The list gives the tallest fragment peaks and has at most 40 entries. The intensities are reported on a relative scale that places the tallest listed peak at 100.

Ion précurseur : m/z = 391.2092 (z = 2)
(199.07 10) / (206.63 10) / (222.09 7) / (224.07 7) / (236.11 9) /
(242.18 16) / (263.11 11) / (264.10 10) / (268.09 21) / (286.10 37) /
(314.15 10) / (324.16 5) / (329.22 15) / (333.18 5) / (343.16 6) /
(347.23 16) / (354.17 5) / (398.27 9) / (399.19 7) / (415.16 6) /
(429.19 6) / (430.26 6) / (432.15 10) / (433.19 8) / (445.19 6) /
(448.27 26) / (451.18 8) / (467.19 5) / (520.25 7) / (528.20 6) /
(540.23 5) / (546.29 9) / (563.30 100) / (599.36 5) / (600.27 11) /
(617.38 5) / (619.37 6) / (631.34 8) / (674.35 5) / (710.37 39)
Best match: AFDTSLK [0.98]
Modifications: none
Chemical formula: C35H56N8O12
Calculated mass: 780.4018 Da
Mass error: +2.7 ppm
Share of listed intensity explained: 47%
Backbone bonds with an ion: 4 of 6
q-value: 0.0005
From protein: Oxidoreductase, aldo/keto reductase family (BruAb2_0178, Q579R2)
Protein's organism: Brucella abortus
Measured neutral mass: 780.404 Da
Order not shown by the fragments: S5-K7
Fragment ions: 563.30 is y5, 710.37 is y6, 448.27 is y4, 242.18 is y2-H2O, 347.23 is y3, 329.22 is y3-H2O, 263.11 is internal FD, 546.29 is y5-NH3, 430.26 is y4-H2O

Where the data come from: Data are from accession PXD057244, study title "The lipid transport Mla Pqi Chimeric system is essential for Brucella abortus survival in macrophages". The specimen is from Brucella abortus. Protease: trypsin. The experiment used timsTOF Pro as its mass spectrometer.